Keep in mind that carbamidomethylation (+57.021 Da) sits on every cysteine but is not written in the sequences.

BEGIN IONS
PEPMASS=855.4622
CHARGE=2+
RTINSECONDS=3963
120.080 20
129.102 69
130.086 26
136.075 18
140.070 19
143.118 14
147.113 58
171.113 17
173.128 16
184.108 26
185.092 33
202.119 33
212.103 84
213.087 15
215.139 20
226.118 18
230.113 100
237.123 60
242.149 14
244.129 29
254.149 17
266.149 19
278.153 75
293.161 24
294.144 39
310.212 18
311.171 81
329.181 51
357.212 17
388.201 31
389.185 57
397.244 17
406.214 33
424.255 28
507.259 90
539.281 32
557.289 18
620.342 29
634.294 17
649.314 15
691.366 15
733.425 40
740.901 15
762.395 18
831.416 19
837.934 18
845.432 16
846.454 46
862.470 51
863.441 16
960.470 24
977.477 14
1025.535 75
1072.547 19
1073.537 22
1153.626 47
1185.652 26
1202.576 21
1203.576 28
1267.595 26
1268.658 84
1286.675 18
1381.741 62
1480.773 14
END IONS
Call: QTVLDKYELLTQMK (99%)
Mods: none
Monoisotopic mass: 1708.9070 Da
Precursor mass error: +1.7 ppm
Order not fixed by the main ion series: Q1-T2
Matched peaks: y1 (147.113), y2 (278.153), y3 (406.214), y4 (507.259), y5 (620.342), y6 (733.425), y7 (862.470), y8 (1025.535), y9 (1153.626), y10 (1268.658), y11 (1381.741), y11 2+ (691.366), y12 2+ (740.901), b2 (230.113), b3 (329.181), b5 (557.289), y1-H2O (129.102), y1-NH3 (130.086), y3-H2O (388.201), y3-NH3 (389.185), y7-NH3 (845.432), b2-H2O (212.103), b2-NH3 (213.087), b3-H2O (311.171), b4-H2O (424.255), b5-H2O (539.281), b7-NH3 (831.416), b8-NH3 (960.470), b9-NH3 (1073.537), b10-H2O (1185.652), a2 (202.119), prec-H2O 2+ (846.454), int(LT) (215.139), int(DK) (244.129), int(LDK) (357.212), Imm-Y (136.075)

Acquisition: Material from Homo sapiens was analysed. Experimental condition: clinical group: histologically normal; time: adult; material: retina; extract: basic reversed-phase peptide fractionation; method: basic reversed-phase fractionation, LTQ Orbitrap Elite; fraction: 20. The peptides come from proteins digested with trypsin. Precursors were fragmented using HCD.